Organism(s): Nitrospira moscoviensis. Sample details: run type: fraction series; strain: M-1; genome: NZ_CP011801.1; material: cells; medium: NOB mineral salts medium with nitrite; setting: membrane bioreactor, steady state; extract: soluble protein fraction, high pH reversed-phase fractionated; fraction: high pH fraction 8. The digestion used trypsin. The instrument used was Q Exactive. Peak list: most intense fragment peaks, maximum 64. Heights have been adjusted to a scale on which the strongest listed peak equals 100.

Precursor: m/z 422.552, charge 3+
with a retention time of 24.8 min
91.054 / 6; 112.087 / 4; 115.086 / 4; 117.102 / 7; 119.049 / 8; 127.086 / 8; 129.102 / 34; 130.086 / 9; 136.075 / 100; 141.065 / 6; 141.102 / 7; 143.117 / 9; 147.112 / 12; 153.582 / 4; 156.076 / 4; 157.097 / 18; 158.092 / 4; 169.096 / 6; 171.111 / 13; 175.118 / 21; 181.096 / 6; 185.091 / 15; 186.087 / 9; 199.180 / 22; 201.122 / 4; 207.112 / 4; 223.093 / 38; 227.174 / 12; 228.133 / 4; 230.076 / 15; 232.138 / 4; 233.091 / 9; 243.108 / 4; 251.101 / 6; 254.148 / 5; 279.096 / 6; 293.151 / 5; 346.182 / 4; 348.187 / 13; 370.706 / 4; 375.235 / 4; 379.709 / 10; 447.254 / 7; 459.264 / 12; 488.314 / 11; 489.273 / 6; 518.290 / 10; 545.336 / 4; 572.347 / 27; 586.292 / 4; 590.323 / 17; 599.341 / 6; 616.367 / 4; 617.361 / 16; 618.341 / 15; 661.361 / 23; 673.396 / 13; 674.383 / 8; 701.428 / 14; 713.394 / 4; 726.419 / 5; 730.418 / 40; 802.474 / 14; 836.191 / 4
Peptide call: YDGGATGVRLEK, 90%
Elemental formula: C54H88N16O19
Share of listed intensity explained: 30%
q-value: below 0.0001
Source protein: Membrane protein insertase YidC (oxaA, A0A0K2G780)
Residues: 179-190
Taxon: Nitrospira moscoviensis
Observed mass: 1264.634 Da
Order not fixed by the main ion series: Y1-D2, G3-A5, G7-V8, R9-E11
Peak assignments:
- 147.112: y1
- 545.336: y4
- 701.428: y6
- 802.474: y7
- 279.096: b2
- 129.102: y1-H2O
- 130.086: y1-NH3
- 251.101: a2
- 186.087: GGA internal
- 230.076: DGG internal
- 112.087: immonium R-NH3
- 136.075: immonium Y
Further peaks fit a co-eluting peptide: ILVAVSGGK (2+, m/z 422.27): b2 227.174, y4 348.187, y5 447.254, y6 518.290, y7 617.361